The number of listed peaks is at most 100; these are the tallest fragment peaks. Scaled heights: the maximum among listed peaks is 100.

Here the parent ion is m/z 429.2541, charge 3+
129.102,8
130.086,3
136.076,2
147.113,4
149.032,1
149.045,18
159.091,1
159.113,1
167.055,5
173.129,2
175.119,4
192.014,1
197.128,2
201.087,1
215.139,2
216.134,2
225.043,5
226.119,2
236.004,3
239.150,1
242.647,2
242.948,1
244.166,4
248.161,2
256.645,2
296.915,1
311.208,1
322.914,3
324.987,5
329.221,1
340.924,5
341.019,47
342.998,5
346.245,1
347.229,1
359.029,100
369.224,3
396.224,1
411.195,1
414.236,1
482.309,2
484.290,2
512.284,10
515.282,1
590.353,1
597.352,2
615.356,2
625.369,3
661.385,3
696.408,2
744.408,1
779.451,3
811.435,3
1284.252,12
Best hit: no reliable match
Observed mass: 1284.740 Da

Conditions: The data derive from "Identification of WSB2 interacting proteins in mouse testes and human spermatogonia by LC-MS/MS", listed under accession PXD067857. The study's record names Homo sapiens and Mus musculus. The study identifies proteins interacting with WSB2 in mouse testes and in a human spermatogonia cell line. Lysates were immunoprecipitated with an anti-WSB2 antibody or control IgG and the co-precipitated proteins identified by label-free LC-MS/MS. Sample conditions: material: testis lysate; treatment: control IgG pull-down. The protease here was trypsin. Instrument of acquisition: Orbitrap Fusion Lumos. Note that fragments of known charge are reported as if singly charged.